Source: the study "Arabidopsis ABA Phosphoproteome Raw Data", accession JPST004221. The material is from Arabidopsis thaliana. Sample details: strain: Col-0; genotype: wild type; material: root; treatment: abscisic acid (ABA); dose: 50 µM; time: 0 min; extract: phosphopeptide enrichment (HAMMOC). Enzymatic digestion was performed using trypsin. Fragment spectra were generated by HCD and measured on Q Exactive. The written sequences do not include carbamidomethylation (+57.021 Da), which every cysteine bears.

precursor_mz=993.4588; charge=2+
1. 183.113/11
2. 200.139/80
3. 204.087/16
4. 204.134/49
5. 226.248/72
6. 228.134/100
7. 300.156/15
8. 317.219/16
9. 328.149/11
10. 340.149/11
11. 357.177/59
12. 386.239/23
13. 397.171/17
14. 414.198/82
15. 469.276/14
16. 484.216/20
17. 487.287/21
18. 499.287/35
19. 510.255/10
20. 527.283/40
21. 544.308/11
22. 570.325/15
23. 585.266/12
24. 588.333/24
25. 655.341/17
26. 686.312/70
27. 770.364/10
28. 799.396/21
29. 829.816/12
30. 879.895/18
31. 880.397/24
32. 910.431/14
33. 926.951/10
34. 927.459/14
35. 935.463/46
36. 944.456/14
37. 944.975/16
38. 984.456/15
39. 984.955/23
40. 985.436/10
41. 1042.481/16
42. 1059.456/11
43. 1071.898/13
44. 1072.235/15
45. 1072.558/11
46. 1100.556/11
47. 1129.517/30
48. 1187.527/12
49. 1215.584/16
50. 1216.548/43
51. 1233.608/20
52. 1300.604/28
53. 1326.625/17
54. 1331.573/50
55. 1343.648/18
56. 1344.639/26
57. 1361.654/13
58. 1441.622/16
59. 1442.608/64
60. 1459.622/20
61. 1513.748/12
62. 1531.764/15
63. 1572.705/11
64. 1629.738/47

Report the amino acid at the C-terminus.
Lysine, K.

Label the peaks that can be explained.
{"a2": 200.139, "y2": 204.134, "b2": 228.134, "LEG internal": 300.156, "y3": 317.219, "b3-NH3": 340.149, "b3": 357.177, "y4-H3PO4": 386.239, "b4-NH3": 397.171, "b4": 414.198, "y4": 484.216, "y5-H3PO4": 487.287, "a5": 499.287, "b5-NH3": 510.255, "b5": 527.283, "y5": 585.266, "y6-H3PO4": 588.333, "b6": 655.341, "y6": 686.312, "b7": 770.364, "y7": 799.396, "y16++": 879.895, "y16++ M+1": 880.397, "y8-NH3": 910.431, "y8": 927.459, "p-H2O++": 984.456, "p-H2O++ M+1": 984.955, "y9": 1042.481, "b10": 1059.456, "y10": 1129.517, "b11": 1187.527, "y11": 1216.548, "b12": 1300.604, "y12": 1331.573, "y13-H3PO4": 1361.654, "y13-H2O": 1441.622, "y13-NH3": 1442.608, "y13": 1459.622, "y15-H3PO4": 1531.764, "y14": 1572.705, "y15": 1629.738}

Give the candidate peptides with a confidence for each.
NLEGIQDSSDQITTS[+79.9663]LGK
Estimated confidence: confident, 98%
Lower-ranked matches: none

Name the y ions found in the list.
y2, y3, y4, y5, y6, y7, y8, y9, y10, y11, y12, y13, y14, y15 and y16.

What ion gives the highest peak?
You are looking at b2 at m/z 228.134, which corresponds to the first 2 residues (NL), charge 1+.